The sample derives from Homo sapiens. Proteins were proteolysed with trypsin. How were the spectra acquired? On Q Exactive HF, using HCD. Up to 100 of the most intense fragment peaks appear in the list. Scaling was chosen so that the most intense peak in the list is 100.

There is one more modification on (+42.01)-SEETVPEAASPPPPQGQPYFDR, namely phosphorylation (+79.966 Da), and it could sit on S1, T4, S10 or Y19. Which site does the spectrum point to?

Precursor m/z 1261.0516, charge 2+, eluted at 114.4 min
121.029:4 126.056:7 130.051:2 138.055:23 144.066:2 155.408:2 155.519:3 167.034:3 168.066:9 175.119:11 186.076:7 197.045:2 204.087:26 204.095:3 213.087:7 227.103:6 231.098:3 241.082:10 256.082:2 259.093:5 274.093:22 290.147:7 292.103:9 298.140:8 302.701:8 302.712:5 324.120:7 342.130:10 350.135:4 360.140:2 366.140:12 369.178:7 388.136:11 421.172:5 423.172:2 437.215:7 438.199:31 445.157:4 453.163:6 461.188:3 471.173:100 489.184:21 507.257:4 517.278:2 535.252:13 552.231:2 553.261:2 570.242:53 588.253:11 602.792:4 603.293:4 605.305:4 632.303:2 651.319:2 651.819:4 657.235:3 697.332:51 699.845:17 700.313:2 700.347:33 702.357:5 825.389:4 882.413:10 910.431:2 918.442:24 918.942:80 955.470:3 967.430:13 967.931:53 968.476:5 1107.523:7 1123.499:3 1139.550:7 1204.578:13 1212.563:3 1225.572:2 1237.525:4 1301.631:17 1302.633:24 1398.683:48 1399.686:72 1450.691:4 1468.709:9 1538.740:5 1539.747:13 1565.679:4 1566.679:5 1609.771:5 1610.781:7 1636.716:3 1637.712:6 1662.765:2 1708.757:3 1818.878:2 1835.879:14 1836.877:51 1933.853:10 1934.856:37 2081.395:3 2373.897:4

The site is S10, that is, (+42.01)-SEETVPEAAS(+79.97)PPPPQGQPYFDR. Checked against b4+ at 489.184, b5+ at 588.253 and y17++ at 967.430: S10 fits, no fit for T4. b4+ at 489.184, b5+ at 588.253 and y17++ at 967.430 can be matched with the modification on S10, but not with it on S1. Take y5+ at 697.332, y11+ at 1301.631 and y12+ at 1398.683: this evidence fits S10 and not Y19.

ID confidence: almost certain
Peak labels:
130.051: b1+
175.119: y1+
227.103: int(PE)
231.098: a2+
241.082: b2-H2O+
259.093: b2+
290.147: y2+
298.140: int(PEA)
360.140: a3+
369.178: int(PEAA)
388.136: b3+
437.215: y3+
461.188: a4+
471.173: b4-H2O+
489.184: b4+
517.278: int(PPPPQ)
570.242: b5-H2O+
588.253: b5+
605.305: int(PPPQGQ)
651.319: y11++
697.332: y5+
699.845: y12++
825.389: y6+
882.413: y7+
918.442: y17-H3PO4++
967.430: y17++
1107.523: y9+
1123.499: y20-NH3++
1204.578: y10+
1301.631: y11+
1302.633: y11+ isotope
1398.683: y12+
1399.686: y12+ isotope
1538.740: y14-H3PO4+
1565.679: y13+
1566.679: y13+ isotope
1609.771: y15-H3PO4+
1610.781: y15-H3PO4+ isotope
1636.716: y14+
1835.879: y17-H3PO4+
1933.853: y17+